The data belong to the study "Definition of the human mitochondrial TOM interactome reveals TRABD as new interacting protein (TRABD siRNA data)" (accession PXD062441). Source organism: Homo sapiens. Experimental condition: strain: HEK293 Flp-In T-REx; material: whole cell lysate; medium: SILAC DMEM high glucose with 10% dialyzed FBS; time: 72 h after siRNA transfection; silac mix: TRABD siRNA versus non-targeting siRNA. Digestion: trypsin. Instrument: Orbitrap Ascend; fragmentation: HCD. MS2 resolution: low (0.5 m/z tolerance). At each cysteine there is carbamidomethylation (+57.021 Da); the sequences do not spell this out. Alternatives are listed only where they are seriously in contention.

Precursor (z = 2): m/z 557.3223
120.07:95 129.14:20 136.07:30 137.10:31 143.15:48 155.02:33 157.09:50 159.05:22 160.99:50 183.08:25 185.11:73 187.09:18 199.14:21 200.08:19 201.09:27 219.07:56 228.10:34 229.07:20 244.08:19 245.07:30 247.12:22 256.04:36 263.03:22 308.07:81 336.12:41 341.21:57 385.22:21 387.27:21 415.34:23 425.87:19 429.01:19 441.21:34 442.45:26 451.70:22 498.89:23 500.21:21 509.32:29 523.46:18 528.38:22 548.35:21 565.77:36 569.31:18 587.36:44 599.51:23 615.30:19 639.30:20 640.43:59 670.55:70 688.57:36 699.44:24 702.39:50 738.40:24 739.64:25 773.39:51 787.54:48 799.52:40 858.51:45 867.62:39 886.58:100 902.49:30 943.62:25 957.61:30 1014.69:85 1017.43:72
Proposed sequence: VGASEAALFLK[Label:13C(6)15N(2)] (99%)
Modifications: a heavy SILAC label on K11
Molecular formula: C45[13C]6H84N10[15N]2O15
Theoretical neutral mass: 1112.6321 Da
Precursor mass error: -1.8 ppm
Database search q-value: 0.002
Species: Homo sapiens
Peak labels:
mz,ion
155.02,y1
415.34,y3
528.38,y4
599.51,y5
670.55,y6
336.12,y6 2+
799.52,y7
886.58,y8
957.61,y9
1014.69,y10
157.09,b2
228.10,b3
699.44,b8
137.10,y1-H2O
129.14,a2
548.35,precursor-H2O 2+
120.07,immonium F